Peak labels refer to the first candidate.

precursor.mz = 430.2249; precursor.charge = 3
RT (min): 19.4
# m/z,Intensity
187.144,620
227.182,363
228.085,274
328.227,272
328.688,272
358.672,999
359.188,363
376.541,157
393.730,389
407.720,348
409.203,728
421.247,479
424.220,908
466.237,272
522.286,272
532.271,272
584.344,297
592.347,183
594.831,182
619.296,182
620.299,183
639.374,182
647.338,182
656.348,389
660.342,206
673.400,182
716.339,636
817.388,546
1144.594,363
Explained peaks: 532.271: y4, 619.296: y5, 716.339: y6, 358.672: y6(2+), 817.388: y7, 409.203: y7(2+), 522.286: y9(2+), 1144.594: y10, 359.188: b4, 424.220: prec-H2O(3+)
Suggested sequence: SGTLITPSGYHR
Match confidence: almost certain, 99%
Could also be: none
Modifications: none
Elemental formula: C56H89N17O18
Explained intensity: 49%
Cleavages seen: 7 of 11
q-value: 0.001
From protein: Glutathione transferase (X801_06555, A0A1S8WT95)
Protein positions: 4-15
Protein's organism: Opisthorchis viverrini
Measured neutral mass: 1287.653 Da
Residues whose order the peaks leave open: S1-G2, G9-R12

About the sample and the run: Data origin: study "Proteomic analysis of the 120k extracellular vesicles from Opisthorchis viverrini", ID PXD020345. The sample was prepared from Opisthorchis viverrini. Experimental condition: material: 120k extracellular vesicles from adult worm excretory/secretory products; medium: RPMI 1640 with 1% glucose; extract: surface peptides (trypsin shaving). Digest: trypsin. Data acquired on TripleTOF 6600.